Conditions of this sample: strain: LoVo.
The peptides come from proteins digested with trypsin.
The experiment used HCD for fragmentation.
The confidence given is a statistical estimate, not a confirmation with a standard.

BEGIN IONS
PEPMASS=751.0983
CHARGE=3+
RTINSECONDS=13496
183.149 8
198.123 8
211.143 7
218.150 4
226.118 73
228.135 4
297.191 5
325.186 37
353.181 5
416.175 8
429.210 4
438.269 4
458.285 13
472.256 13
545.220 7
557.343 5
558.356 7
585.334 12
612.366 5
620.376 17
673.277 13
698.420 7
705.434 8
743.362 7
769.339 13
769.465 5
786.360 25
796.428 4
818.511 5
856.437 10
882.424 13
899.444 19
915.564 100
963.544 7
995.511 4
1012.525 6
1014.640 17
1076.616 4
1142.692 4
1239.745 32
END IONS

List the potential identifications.
(+43.01)-DEKEQLIIPQVPLFNILAK
Confidence: 99%

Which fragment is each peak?
915.564  y8
226.118  internal PQ
325.186  internal PQV
1239.745  y11
786.360  b6
899.444  b7
1014.640  y9
620.376  y11++
769.339  b6-NH3
458.285  y8++
673.277  b5
882.424  b7-NH3
472.256  internal PLFN
585.334  internal PLFNI
416.175  b3
198.123  internal PQ-CO
705.434  y6
183.149  internal IP-CO
698.420  y18+++
211.143  internal IP
558.356  y5
545.220  b4
1012.525  b8
818.511  y7
218.150  y2
995.511  b8-NH3
1142.692  y10
228.135  internal QV
438.269  internal IPQV